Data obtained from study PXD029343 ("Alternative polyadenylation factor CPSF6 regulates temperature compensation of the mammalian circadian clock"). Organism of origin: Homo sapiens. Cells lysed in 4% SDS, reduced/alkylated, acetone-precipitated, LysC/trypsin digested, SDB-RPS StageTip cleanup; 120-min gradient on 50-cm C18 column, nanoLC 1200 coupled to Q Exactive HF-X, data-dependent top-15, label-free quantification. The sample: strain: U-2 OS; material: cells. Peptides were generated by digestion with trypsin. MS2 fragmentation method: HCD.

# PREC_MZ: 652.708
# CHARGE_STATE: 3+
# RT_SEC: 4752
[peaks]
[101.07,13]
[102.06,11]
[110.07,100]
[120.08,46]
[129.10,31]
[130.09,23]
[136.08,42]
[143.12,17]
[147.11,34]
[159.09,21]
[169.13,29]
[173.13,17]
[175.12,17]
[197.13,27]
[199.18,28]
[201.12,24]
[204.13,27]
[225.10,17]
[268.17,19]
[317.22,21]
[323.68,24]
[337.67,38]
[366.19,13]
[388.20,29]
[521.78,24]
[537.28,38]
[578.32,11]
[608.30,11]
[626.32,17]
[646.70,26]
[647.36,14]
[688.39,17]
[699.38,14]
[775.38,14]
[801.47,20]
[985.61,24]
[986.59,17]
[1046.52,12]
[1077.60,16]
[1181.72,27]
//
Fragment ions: {"y(1)": 147.11, "y(2)": 204.13, "y(3)": 317.22, "y(6)": 688.39, "y(7)": 801.47, "y(9)": 985.61, "y(11)": 1181.72, "b(2)": 225.10, "b(5)": 537.28, "b(6)^2": 337.67, "b(7)": 775.38, "b(7)^2": 388.20, "b(10)^2": 521.78, "b(11)^2": 578.32, "b(13)^2": 699.38, "y(1)-H2O": 129.10, "y(1)-NH3": 130.09, "parent-H2O^3": 646.70, "internal PV-CO": 169.13, "internal PV": 197.13, "internal PVA": 268.17, "imm(Q)": 101.07, "imm(E)": 102.06, "imm(H)": 110.07}
Top hit: HSAQIHTPVAIIELELGK
Confidence: confident
PTMs: none
Chemical formula: C88H146N24O26
Calculated mass: 1955.0840 Da
Explained intensity: 65%
Bonds covered: 12 of 17
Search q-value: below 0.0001
Protein's organism: Homo sapiens